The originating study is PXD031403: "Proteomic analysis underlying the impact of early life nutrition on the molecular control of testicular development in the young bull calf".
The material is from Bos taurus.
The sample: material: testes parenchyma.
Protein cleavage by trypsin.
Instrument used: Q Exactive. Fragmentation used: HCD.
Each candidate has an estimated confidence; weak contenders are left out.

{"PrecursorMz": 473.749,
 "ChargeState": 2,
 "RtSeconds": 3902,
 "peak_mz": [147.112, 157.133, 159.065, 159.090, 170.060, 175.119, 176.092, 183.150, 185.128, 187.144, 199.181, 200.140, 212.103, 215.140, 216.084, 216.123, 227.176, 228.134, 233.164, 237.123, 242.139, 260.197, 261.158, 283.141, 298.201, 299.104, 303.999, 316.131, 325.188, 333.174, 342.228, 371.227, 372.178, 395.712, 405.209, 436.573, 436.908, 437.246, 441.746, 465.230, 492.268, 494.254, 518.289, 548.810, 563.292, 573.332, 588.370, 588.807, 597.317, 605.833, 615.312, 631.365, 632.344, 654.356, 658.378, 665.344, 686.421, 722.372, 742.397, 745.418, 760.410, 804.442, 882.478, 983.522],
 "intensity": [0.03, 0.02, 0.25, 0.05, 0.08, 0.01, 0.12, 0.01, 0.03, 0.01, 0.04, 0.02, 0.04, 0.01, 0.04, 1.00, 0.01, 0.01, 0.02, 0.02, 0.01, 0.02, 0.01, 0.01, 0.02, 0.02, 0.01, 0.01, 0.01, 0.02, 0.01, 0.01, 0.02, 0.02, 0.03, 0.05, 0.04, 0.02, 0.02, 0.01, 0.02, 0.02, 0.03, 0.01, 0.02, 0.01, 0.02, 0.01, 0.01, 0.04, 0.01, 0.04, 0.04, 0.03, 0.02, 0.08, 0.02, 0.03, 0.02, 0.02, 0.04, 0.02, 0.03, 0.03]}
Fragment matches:
159.090: Imm-W
631.365: y5
760.410: y6
147.112: y1
518.289: y4
260.197: y2
742.397: y6-H2O
465.230: precursor-NH3++
316.131: b2
371.227: y3-H2O
Leading candidate: WEIEELK
Match probability: 90%
Formula: C44H67N9O14 | Calculated monoisotopic mass: 945.4807 Da | Matched intensity: 10% | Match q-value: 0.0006 | Measured neutral mass: 945.483 Da